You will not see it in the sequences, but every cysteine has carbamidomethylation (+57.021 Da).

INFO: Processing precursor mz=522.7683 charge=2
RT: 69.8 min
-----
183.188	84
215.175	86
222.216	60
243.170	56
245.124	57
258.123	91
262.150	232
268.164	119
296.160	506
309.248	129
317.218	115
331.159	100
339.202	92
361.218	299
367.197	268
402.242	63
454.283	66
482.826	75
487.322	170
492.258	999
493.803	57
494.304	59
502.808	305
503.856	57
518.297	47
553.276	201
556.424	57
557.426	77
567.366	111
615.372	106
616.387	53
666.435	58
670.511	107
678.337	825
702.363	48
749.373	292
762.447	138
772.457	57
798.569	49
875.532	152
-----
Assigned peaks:
- 492.258: y4
- 678.337: y5
- 296.160: b3
- 361.218: y3
- 749.373: y6
- 367.197: b4
- 262.150: y2
- 553.276: b5
- 268.164: a3
- 331.159: y5-NH3^2+
- 339.202: a4
- 258.123: internal-AW
- 245.124: y2-NH3
Call: (pyro)-QALAWMVSR (0.99)
Molecular formula: C47H73N13O12S
Theoretical neutral mass: 1043.5222 Da
Intensity explained: 63%
Cleavages seen: 5 of 8
Taxon: Homo sapiens

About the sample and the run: The sample derives from Homo sapiens. Recorded for this sample: strain: BT-474; material: cultured breast cancer cells; extract: full proteome, hydrophilic strong anion exchange fractionation; fraction: 2. Proteins were proteolysed with trypsin. Precursor fragmentation: HCD.